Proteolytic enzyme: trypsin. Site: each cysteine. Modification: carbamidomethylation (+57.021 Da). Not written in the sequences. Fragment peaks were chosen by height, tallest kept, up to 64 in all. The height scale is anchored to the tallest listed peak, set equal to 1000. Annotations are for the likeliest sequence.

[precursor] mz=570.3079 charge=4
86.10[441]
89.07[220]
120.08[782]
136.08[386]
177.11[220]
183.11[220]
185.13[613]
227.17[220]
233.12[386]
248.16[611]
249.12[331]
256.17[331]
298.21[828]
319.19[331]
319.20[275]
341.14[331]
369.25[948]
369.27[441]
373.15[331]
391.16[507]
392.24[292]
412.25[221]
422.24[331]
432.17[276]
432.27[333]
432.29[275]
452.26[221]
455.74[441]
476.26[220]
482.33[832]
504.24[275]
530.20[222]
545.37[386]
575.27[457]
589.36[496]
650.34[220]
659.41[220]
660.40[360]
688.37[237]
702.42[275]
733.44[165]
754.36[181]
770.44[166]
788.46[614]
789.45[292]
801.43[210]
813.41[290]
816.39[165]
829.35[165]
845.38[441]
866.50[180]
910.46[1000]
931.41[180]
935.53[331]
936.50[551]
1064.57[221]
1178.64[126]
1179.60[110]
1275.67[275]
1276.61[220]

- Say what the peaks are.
  369.25 (b_4+); 482.33 (b_5+); 298.21 (b_3+); 120.08 (imm F); 788.46 (y_7+); 185.13 (b_2+); 391.16 (internal NEF); 545.37 (y_5+); 256.17 (internal ALA); 935.53 (y_8+); 319.20 (y_3+); 1275.67 (y_11+); 1064.57 (y_9+); 659.41 (y_6+); 770.44 (y_7-H2O+)

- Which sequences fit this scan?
  1. IALAILSSFSPNEFENIIATK	99%

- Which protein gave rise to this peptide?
  Holliday junction branch migration complex subunit RuvA (ruvA, Q9ZKW9, Helicobacter pylori), residues 84 to 104.

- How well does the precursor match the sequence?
  Expected m/z 570.3137; deviation -10.2 ppm.